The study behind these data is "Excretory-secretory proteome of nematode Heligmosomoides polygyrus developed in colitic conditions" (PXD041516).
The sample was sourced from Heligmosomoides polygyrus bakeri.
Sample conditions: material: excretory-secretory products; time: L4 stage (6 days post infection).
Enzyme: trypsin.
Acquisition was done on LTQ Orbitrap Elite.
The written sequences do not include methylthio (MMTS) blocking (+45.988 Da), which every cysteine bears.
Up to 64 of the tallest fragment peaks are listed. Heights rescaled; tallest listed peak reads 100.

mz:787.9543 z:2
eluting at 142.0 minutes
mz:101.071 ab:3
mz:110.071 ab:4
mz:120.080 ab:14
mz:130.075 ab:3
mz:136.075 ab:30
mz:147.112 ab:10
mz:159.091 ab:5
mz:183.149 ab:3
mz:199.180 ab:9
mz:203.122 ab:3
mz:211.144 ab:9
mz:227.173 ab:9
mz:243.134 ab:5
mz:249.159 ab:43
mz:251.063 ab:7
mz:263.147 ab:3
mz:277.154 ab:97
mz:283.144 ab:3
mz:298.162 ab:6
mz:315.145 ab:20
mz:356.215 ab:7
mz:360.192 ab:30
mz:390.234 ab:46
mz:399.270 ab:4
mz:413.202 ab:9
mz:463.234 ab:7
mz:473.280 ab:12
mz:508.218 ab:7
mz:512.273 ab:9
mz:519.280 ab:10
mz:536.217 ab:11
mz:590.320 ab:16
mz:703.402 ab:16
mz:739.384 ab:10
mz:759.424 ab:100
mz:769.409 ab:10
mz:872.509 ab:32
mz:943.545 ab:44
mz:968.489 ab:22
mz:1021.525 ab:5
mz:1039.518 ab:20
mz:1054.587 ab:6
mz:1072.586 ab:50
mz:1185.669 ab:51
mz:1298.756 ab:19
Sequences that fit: {"IYILQ[Deamidated]ALPSLDVTK": 0.99}
Modified residues: deamidation on Q5; Elemental formula: C74H123N15O22; Monoisotopic mass: 1573.8967 Da; Precursor error: -1.7 ppm; Bond coverage: 7 of 13; Species: Heligmosomoides polygyrus; Measured neutral mass: 1573.894 Da; Stretches of unproven order: I1-Y2, P8-T13
Labelled peaks:
ion	m/z
immonium Y	136.075
y(1)	147.112
int LP-CO	183.149
int IL-CO	199.180
int LP	211.144
int IL	227.173
int LQ[Deamidated]	243.134
a(2)	249.159
b(2)	277.154
int ILQ[Deamidated]	356.215
b(3)	390.234
int PSLD	413.202
int PSLDV	512.273
int YILQ[Deamidated]	519.280
b(6)	703.402
y(7)	759.424
y(8)	872.509
y(9)	943.545
y(10)	1072.586
y(11)	1185.669
y(12)	1298.756